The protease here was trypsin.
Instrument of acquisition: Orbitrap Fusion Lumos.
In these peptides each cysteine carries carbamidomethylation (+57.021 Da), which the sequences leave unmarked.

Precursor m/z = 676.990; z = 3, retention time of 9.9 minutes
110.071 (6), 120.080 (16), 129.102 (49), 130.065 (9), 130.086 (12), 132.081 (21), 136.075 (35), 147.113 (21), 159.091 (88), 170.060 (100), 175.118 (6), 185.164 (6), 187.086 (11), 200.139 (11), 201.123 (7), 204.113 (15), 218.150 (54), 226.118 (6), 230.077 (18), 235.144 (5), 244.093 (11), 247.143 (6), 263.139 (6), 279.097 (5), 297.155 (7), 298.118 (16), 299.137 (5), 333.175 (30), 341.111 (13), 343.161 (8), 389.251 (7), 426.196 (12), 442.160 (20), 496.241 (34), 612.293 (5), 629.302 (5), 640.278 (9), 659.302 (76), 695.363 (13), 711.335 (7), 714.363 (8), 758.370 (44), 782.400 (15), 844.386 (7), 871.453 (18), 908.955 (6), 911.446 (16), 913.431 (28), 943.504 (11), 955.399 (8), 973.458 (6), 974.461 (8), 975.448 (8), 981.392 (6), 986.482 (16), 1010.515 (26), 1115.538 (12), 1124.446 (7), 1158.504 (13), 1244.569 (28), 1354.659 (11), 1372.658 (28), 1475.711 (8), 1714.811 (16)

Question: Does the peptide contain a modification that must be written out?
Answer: None to report.

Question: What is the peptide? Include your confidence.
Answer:
* WQDNIKEEDIVYYDAK (confidence 99%)

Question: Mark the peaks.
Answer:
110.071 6 ?
120.080 16 ?
129.102 49 y1-H2O
130.065 9 ?
130.086 12 y1-NH3
132.081 21 ?
136.075 35 imm(Y)
147.113 21 y1
159.091 88 imm(W)
170.060 100 ?
175.118 6 ?
185.164 6 ?
187.086 11 ?
200.139 11 y2-H2O
201.123 7 y2-NH3
204.113 15 ?
218.150 54 y2
226.118 6 ?
230.077 18 internal-DN
235.144 5 internal-VY-CO
244.093 11 internal-QD
247.143 6 ?
263.139 6 internal-VY
279.097 5 internal-YD
297.155 7 ?
298.118 16 b2-NH3
299.137 5 ?
333.175 30 y3
341.111 13 ?
343.161 8 internal-DNI
389.251 7 ?
426.196 12 ?
442.160 20 internal-YYD
496.241 34 y4
612.293 5 ?
629.302 5 ?
640.278 9 b5-NH3
659.302 76 y5
695.363 13 ?
711.335 7 ?
714.363 8 ?
758.370 44 y6
782.400 15 ?
844.386 7 ?
871.453 18 y7
908.955 6 ?
911.446 16 ?
913.431 28 y15-NH3++
943.504 11 ?
955.399 8 ?
973.458 6 ?
974.461 8 ?
975.448 8 ?
981.392 6 ?
986.482 16 y8
1010.515 26 ?
1115.538 12 ?
1124.446 7 ?
1158.504 13 b9
1244.569 28 y10
1354.659 11 y11-H2O
1372.658 28 y11
1475.711 8 ?
1714.811 16 y14

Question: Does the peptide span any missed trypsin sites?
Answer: 1, after K6.